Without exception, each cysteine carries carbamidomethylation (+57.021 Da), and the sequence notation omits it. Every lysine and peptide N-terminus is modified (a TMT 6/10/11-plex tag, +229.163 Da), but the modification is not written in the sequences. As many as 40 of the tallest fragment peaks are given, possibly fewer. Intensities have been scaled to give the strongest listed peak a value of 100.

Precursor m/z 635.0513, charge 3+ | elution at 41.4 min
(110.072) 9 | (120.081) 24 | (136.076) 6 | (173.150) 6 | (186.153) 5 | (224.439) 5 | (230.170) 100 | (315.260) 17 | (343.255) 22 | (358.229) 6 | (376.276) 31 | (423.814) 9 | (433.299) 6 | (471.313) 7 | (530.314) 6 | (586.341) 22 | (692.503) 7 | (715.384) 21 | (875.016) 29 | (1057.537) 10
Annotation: 376.276 is y1, 423.814 is y3^2+, 343.255 is b1, 471.313 is b2, 586.341 is b3, 715.384 is b4, 1057.537 is b7, 315.260 is a1, 230.170 is whole tag
Top candidate: LQDEINDLKK - confident
Theoretical neutral mass: 1902.1395 Da
Precursor error: -3.9 ppm
Share of listed intensity explained: 69%
Cleavages seen: 6 of 9
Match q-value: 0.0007
Protein match: Uncharacterized protein si:ch211-14a17.10 isoform X1 (si:ch211-14a17.10, A0AC58HQF3)
Measured neutral mass: 1902.132 Da
Order not shown by the fragments: I5-D7, L8-K9

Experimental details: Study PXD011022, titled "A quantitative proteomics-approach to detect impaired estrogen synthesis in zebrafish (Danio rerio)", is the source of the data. The material is from Danio rerio. Zebrafish were exposed for 21 days to the aromatase inhibitor fadrozole at 0, 0.1, 1 and 10 µg/L in a fish short-term reproduction assay to link aromatase inhibition with reproductive effects. Liver and gonad proteomes of each sex were quantified by TMT-6plex, with the dose groups and replicates pooled into one multiplexed run per tissue. Conditions of this sample: material: testis; time: 21 days exposure. Digested with trypsin. Instrument for these spectra: Q Exactive.